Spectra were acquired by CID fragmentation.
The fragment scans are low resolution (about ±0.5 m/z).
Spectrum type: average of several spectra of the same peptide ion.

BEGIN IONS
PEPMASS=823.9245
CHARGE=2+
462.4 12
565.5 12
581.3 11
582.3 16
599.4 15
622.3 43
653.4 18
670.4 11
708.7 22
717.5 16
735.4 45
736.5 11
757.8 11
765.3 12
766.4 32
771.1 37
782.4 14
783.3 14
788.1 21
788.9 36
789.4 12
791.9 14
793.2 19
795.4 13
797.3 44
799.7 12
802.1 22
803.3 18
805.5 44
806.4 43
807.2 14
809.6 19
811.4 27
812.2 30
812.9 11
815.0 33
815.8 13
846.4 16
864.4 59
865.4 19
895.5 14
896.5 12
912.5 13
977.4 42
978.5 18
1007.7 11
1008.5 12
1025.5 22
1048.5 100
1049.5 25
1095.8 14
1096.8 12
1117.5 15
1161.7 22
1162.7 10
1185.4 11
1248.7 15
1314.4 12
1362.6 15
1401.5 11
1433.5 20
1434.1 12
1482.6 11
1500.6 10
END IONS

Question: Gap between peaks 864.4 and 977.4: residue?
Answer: A difference of 113.0 is observed; it matches leucine or isoleucine (L/I), residue mass 113.1.

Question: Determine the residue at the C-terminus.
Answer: K, lysine.

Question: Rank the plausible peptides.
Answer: NVANSIALELC[Carbamidomethyl]ESVK
P(correct): 99%

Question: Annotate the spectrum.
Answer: y9 = 1048.5; y7 = 864.4; y6 = 735.4; y5 = 622.3; y8 = 977.4; precursor-18^2 = 815.0; b8-17 = 766.4; y9+i = 1049.5; y10 = 1161.7; b10 = 1025.5; y7+i = 865.4; b7-17 = 653.4; y8+i = 978.5; y7-18 = 846.4; y13^2 = 717.5; b6-17 = 582.3; y12 = 1362.6; b6 = 599.4; y11 = 1248.7; b8 = 783.3; b9-17 = 895.5; b9 = 912.5; b10-17 = 1008.5; b6-18 = 581.3; y6+i = 736.5; b7 = 670.4; b13 = 1401.5; y10+i = 1162.7; b14 = 1500.6

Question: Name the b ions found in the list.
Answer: b6, b7, b8, b9, b10, b13 and b14.

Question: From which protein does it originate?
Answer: Signal recognition particle receptor subunit alpha homolog (srp101, O43032), residues 276 to 290.

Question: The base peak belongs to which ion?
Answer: The m/z 1048.5 peak is y9, meaning the last 9 residues (ALELCESVK), charge 1+.